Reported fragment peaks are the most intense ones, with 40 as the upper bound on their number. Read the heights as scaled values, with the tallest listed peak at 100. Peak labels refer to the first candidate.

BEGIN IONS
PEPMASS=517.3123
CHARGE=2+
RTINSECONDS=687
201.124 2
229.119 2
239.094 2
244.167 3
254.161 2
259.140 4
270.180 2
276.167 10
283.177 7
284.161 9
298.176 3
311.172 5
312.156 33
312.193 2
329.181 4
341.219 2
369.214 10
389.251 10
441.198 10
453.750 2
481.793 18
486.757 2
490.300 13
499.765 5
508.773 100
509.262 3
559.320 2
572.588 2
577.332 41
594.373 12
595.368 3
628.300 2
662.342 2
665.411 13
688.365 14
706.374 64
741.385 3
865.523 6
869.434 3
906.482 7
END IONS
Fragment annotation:
481.79	y8^2
665.41	y6
594.37	y5
369.21	b3
865.52	y7
244.17	y2
341.22	y3
First choice: APK[Lactyl]APRPPK - 40%
Neutral mass: 1032.610 Da

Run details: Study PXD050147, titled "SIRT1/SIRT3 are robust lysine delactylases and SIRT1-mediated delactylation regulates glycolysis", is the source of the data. Species of origin: Homo sapiens. Sample conditions: strain: HepG2; material: cells; health: hepatoblastoma; genotype: SIRT1 knockout; extract: lysine lactylation peptide enrichment (pan anti-Kla). Protein cleavage by trypsin. Acquired on Q Exactive HF with HCD.